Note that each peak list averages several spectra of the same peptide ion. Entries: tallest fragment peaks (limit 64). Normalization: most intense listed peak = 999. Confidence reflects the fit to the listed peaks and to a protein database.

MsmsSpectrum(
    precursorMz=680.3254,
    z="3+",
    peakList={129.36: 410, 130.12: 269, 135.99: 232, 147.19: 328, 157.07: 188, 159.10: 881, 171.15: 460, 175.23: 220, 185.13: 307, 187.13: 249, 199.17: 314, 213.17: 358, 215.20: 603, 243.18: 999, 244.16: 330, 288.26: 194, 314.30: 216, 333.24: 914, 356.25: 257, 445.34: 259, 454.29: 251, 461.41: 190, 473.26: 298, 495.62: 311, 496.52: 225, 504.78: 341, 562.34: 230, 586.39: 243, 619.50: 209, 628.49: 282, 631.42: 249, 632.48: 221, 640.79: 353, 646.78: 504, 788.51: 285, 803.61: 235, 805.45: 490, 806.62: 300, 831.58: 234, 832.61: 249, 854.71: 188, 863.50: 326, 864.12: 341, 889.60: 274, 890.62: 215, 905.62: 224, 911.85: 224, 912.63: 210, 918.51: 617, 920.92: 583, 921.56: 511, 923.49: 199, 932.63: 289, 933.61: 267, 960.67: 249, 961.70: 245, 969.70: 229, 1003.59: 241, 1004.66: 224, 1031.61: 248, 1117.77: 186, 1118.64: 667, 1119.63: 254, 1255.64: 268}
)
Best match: TPDGGWGLHSIINENDWK
Confidence in the match: 0.99
Could also be: none in contention
Bond coverage: 11 of 17
Fragment assignments:
m/z 147.19: y1
m/z 159.10: imm. W
m/z 171.15: a2
m/z 199.17: b2
m/z 314.30: b3
m/z 333.24: y2
m/z 461.41: b9²⁺
m/z 504.78: b10²⁺
m/z 562.34: y4
m/z 619.50: y10-H2O²⁺
m/z 628.49: y10²⁺
m/z 646.78: y17³⁺
m/z 805.45: y6
m/z 863.50: y15²⁺
m/z 918.51: y7
m/z 920.92: y16²⁺
m/z 960.67: y17-H2O²⁺
m/z 969.70: y17²⁺
m/z 1031.61: y8
m/z 1118.64: y9
m/z 1119.63: y9 iso1
m/z 1255.64: y10

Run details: Sample origin: Zea mays. The fragments were produced by HCD. Fragment masses are of low resolution, good to about 0.5 m/z.